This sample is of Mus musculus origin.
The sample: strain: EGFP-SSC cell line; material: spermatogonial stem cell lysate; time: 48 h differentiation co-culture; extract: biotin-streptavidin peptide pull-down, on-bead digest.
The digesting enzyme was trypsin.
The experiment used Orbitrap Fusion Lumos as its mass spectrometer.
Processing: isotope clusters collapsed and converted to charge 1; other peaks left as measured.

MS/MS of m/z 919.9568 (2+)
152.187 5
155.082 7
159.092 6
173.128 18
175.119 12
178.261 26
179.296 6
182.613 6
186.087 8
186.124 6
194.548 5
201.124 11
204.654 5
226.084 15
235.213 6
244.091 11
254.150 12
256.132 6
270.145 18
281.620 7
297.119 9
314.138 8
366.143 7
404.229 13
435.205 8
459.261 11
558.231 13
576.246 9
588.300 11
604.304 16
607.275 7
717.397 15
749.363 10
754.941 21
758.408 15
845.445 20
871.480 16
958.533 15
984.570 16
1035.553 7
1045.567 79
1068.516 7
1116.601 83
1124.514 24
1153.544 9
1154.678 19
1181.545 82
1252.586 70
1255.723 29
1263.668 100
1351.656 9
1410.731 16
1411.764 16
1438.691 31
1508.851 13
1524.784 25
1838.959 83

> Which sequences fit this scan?
  ENANFFASLQLAESAAR: 0.99

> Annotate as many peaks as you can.
175.119: y1, 226.084: b2-H2O, 244.091: b2, 297.119: b3-H2O, 404.229: y4, 558.231: b5-H2O, 576.246: b5, 604.304: y6, 717.397: y7, 845.445: y8, 958.533: y9, 1045.567: y10, 1116.601: y11, 1263.668: y12, 1410.731: y13, 1524.784: y14